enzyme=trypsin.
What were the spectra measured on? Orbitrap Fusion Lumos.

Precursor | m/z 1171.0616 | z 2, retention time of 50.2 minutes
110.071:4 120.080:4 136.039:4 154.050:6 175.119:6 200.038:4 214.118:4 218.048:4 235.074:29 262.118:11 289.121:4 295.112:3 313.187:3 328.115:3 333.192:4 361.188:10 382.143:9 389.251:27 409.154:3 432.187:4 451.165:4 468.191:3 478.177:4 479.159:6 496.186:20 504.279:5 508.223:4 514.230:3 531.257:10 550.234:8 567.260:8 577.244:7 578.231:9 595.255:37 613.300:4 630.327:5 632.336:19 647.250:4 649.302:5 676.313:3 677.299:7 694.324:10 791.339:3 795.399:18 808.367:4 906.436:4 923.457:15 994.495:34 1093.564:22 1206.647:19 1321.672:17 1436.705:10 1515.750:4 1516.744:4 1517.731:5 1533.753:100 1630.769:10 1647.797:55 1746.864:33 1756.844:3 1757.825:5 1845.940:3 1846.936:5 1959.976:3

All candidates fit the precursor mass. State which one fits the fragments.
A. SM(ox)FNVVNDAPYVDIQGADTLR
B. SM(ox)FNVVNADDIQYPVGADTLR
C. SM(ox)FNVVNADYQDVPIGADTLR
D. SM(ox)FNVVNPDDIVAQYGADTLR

Answer: D

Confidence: 99%
Annotation: 175.119 [y1+]; 389.251 [y3+]; 504.279 [y4+]; 632.336 [y6+]; 795.399 [y7+]; 923.457 [y8+]; 994.495 [y9+]; 1093.564 [y10+]; 1206.647 [y11+]; 1321.672 [y12+]; 1436.705 [y13+]; 1533.753 [y14+]; 1647.797 [y15+]; 1746.864 [y16+]; 1845.940 [y17+]; 1959.976 [y18+]; 235.074 [b2+]; 382.143 [b3+]; 496.186 [b4+]; 595.255 [b5+]; 694.324 [b6+]; 808.367 [b7+]; 906.436 [y8-NH3+]; 1515.750 [y14-H2O+]; 1630.769 [y15-NH3+]; 432.187 [b4-CH4SO+]; 478.177 [b4-H2O+]; 479.159 [b4-NH3+]; 531.257 [b5-CH4SO+]; 577.244 [b5-H2O+]; 578.231 [b5-NH3+]; 630.327 [b6-CH4SO+]; 676.313 [b6-H2O+]; 677.299 [b6-NH3+]; 791.339 [b7-NH3+]; 468.191 [a4+]; 567.260 [a5+]; 214.118 [int NV]; 262.118 [int FN]; 295.112 [int M(ox)F]; 313.187 [int NVV]; 328.115 [int PDD]; 361.188 [int FNV]; 409.154 [int M(ox)FN]; 508.223 [int M(ox)FNV]; 120.080 [immonium F]; 1516.744 [y14-H2O+ iso1]; 1846.936 [y17+ iso1]